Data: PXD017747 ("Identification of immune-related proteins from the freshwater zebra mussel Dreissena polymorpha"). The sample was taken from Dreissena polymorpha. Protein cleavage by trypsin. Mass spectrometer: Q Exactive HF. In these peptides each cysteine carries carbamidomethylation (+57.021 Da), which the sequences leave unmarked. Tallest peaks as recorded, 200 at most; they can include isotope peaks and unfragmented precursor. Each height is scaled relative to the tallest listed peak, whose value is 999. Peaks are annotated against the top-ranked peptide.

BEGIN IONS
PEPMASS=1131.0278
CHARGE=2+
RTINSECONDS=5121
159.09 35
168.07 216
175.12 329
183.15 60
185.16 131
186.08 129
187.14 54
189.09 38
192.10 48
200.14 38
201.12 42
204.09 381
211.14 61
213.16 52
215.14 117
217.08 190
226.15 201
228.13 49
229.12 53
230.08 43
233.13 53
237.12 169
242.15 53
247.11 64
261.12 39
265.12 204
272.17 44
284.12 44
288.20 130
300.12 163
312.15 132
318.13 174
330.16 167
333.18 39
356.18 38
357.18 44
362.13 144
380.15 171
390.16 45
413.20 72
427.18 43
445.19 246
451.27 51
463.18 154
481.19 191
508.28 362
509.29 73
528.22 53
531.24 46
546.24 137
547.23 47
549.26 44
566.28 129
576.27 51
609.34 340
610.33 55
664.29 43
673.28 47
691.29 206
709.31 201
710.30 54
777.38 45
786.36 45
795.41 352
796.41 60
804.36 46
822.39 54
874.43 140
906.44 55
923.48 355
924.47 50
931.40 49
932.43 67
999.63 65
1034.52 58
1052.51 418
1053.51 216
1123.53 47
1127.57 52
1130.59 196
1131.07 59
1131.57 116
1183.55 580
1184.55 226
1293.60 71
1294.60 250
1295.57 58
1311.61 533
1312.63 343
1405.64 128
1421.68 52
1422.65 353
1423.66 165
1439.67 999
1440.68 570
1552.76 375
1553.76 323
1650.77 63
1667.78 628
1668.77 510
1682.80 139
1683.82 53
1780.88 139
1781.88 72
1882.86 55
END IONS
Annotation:
159.09 immonium W
175.12 y1
187.14 int TL-CO
189.09 int TD-CO
201.12 int LD-CO
215.14 int TL
217.08 int TD
229.12 int LD
237.12 a2
242.15 int IQ
247.11 b2-H2O
265.12 b2
288.20 y2
300.12 int TDT-H2O
312.15 int DTL-H2O
318.13 int TDT
330.16 int DTL
357.18 int DIQ
362.13 b3-H2O
380.15 b3
445.19 int DTLD
451.27 y3
463.18 b4-H2O
481.19 b4
508.28 y4
509.29 y4 iso1
576.27 b5-H2O
609.34 y5
691.29 b6-H2O
709.31 b6
710.30 b6 iso1
795.41 y6
796.41 y6 iso1
822.39 b7
906.44 y7-NH3
923.48 y7
924.47 y7 iso1
932.43 b8-H2O
1034.52 y8-H2O
1052.51 y8
1053.51 y8 iso1
1183.55 y9
1184.55 y9 iso1
1293.60 y10-H2O
1294.60 y10-NH3
1311.61 y10
1312.63 y10 iso1
1421.68 y11-H2O
1422.65 y11-NH3
1423.66 y11-NH3 iso1
1439.67 y11
1440.68 y11 iso1
1552.76 y12
1553.76 y12 iso1
1650.77 y13-NH3
1667.78 y13
1668.77 y13 iso1
1780.88 y14
1781.88 y14 iso1
Putative peptide: YTDTLDIQQMEQWTGYLR
Match confidence: firm
Alternatives: none found
Modified residues: none
Chemical formula: C100H149N25O33S
Theoretical neutral mass: 2260.0470 Da
Precursor error: -2.6 ppm
Matched intensity: 77%
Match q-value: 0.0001
Protein: ABC transmembrane type-1 domain-containing protein (DPMN_022706, A0A9D4NKT4)
Protein positions: 666-683
Species: Dreissena polymorpha
Precursor neutral mass: 2260.041 Da
Residues whose order the peaks leave open: Y1-T2